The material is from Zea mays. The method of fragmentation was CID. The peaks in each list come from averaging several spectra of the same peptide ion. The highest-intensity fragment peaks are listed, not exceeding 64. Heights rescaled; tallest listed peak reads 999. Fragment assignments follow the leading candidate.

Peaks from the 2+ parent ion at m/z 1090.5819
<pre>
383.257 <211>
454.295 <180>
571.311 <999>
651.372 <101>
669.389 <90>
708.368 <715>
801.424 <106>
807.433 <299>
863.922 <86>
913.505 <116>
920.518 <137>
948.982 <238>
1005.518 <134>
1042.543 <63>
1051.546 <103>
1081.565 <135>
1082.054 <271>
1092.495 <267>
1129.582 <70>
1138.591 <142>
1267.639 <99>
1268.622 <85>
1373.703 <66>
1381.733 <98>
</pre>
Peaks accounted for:
m/z 571.311: y5
m/z 708.368: y6 +H
m/z 807.433: y7 +V
m/z 920.518: y8 +I
m/z 1051.546: y9 +M
m/z 1138.591: y10 +S
m/z 1267.639: y11 +E
m/z 863.922: y15(2+)
m/z 948.982: y17(2+) +VA
m/z 1005.518: y18(2+) +I
m/z 383.257: b4
m/z 454.295: b5 +A
m/z 669.389: b7 +TN
m/z 913.505: b9 +ML
m/z 1042.543: b10 +E
m/z 1129.582: b11 +S
m/z 1373.703: b13 +MI
m/z 651.372: b7-H2O
m/z 1081.565: precursor-H2O(2+)
m/z 1082.054: precursor-NH3(2+)
m/z 1268.622: y11 M+1
Proposed peptides: {"AVIVATNMLESMIVHPTPTR": 0.99}
PTMs: none
Elemental formula: C95H162N26O28S2
Intensity explained: 90%